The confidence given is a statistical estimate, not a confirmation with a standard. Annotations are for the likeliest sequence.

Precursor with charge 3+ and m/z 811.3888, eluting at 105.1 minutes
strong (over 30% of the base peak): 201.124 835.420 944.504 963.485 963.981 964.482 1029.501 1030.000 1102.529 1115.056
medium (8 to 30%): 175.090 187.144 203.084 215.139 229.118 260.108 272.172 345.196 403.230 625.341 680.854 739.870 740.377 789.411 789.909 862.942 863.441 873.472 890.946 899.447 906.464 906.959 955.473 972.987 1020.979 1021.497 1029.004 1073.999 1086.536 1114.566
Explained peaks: a2 201.124; b2 229.118; y2 272.172; y10(2+) 680.854; y13(2+) 835.420; y14-NH3(2+) 890.946; y14(2+) 899.447; y15-H2O(2+) 963.981; y15-NH3(2+) 964.482; y15(2+) 972.987; y16-H2O(2+) 1021.497; y17(2+) 1073.999; y18(2+) 1102.529
Rank 1: DLGSDFQPPDFRDLLEWEPR
Conf.: 0.90
Competing matches: none
Mods: none
Molecular formula: C110H158N28O35
Explained intensity: 39%
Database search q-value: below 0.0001
Taxon: Mus musculus
Residues the ladder does not order: D1-L2, S4-D5, P8-D10, F11-E18, P19-R20

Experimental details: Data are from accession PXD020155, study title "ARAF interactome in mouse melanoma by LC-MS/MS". The biological material was derived from Mus musculus. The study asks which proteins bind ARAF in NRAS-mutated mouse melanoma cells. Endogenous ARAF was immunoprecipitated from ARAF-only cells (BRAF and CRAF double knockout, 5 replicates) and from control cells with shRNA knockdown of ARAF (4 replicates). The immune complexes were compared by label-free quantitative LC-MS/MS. The sample: strain: NRAS-mutated mouse melanoma cells; material: cultured melanoma cells; medium: HAM F-12 with 10% fetal bovine serum; extract: anti-ARAF immunoprecipitation, on-bead tryptic digest. Protein digestion was performed with trypsin. Peptides were fragmented with HCD and the spectra were recorded on Q Exactive HF-X.